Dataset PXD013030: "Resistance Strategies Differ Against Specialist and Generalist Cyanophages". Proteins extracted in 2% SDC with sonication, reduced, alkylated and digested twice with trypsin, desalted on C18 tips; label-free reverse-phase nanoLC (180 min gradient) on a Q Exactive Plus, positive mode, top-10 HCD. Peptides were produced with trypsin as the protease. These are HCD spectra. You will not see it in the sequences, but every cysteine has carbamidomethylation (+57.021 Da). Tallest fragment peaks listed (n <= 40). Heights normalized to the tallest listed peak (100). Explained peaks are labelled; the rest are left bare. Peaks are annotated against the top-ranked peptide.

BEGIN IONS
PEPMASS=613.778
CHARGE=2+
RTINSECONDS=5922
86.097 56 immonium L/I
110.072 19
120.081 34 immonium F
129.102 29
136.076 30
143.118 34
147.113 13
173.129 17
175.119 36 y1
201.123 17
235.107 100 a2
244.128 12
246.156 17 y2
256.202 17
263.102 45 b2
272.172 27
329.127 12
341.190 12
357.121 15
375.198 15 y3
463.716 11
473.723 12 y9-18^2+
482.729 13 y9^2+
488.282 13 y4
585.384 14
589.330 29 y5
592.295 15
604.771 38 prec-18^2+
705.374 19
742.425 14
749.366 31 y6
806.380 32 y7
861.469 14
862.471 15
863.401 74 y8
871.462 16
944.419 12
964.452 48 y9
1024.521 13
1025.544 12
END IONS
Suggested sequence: DFTGGCTIEAR, firm, 99%
Monoisotopic mass: 1225.5397 Da
Share of listed intensity explained: 59%
Backbone bonds with an ion: 9 of 10
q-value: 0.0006
Measured neutral mass: 1225.541 Da
Residues the ladder does not order: D1-F2